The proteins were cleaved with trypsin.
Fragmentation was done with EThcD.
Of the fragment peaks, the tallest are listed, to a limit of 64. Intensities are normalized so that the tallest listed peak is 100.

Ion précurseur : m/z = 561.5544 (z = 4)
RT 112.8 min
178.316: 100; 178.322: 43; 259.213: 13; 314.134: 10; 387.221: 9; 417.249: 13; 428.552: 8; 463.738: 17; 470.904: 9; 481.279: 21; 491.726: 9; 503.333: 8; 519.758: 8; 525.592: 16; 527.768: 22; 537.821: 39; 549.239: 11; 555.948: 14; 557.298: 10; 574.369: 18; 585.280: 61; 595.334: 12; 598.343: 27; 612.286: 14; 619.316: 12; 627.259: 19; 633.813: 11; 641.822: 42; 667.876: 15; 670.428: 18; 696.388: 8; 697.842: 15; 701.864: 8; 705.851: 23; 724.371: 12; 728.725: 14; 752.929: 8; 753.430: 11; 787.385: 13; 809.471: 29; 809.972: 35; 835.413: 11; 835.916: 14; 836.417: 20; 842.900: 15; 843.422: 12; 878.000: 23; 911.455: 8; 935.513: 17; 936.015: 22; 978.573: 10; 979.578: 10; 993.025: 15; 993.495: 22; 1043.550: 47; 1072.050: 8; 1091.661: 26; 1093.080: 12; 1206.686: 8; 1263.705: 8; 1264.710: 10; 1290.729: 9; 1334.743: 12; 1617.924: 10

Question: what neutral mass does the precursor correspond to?
(m/z − 1.00728) × 4 = 2242.188 Da.

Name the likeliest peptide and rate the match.
KLFPALYQLDGAGLLHDDTR
Match confidence: 90%

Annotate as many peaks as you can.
[(259.21, "c2"), (314.13, "z5(2+)"), (417.25, "b7(2+)"), (463.74, "y8(2+)"), (470.90, "y13(3+)"), (481.28, "b8(2+)"), (503.33, "c4"), (519.76, "z10(2+)"), (527.77, "y10(2+)"), (537.82, "b9(2+)"), (557.30, "parent-NH3(4+)"), (574.37, "c5"), (585.28, "y11(2+)"), (595.33, "b10(2+)"), (627.26, "z5"), (633.81, "z12(2+)"), (641.82, "y12(2+)"), (667.88, "c12(2+)"), (670.43, "b6"), (696.39, "c13(2+)"), (697.84, "z13(2+)"), (705.85, "y13(2+)"), (752.93, "c14(2+)"), (753.43, "c14(2+) isotope"), (787.39, "y14(2+)"), (809.47, "c15(2+)"), (809.97, "c15(2+) isotope"), (835.41, "y15-NH3(2+)"), (835.92, "z15(2+)"), (836.42, "z15(2+) isotope"), (878.00, "c16(2+)"), (911.46, "z8+H"), (935.51, "c17(2+)"), (936.02, "c17(2+) isotope"), (978.57, "c8"), (979.58, "c8 isotope"), (993.03, "c18(2+)"), (993.50, "z18(2+)"), (1043.55, "c19(2+)"), (1091.66, "c9"), (1206.69, "c10"), (1263.71, "c11"), (1264.71, "c11 isotope"), (1334.74, "c12"), (1617.92, "c15")]

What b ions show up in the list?
b6, b7, b8, b9 and b10.

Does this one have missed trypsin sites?
Missed after K1; count 1.